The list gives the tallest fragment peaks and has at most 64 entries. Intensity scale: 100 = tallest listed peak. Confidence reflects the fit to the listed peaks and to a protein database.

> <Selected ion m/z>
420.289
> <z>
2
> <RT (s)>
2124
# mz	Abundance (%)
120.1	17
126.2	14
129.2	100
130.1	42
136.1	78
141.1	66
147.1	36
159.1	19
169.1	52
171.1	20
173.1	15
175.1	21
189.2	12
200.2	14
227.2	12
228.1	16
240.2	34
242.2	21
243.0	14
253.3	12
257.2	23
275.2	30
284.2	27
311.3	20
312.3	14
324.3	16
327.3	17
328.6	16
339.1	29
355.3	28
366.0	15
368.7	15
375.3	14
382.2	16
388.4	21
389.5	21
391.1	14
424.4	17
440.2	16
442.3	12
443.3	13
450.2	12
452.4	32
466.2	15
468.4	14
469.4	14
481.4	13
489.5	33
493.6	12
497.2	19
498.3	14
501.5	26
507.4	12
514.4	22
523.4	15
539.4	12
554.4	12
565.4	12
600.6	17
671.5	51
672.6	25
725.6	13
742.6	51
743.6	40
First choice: KLPLIQK
Assignment confidence: 40%
Other candidates: KIPLLQK 40%; LKIPIGAK 5%; QPILLKK 5%
Observed mass: 838.563 Da
Peaks accounted for (top candidate): 129.2 [y1-18], 147.1 [y1], 242.2 [b2], 257.2 [y2-18], 275.2 [y2], 311.3 [a3], 339.1 [b3], 388.4 [y3], 452.4 [b4], 501.5 [y4], 565.4 [b5]

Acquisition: Proteolytic enzyme: trypsin. The instrument was Orbitrap Fusion, and the fragmentation method was HCD. MS2 resolution: low (0.5 m/z tolerance).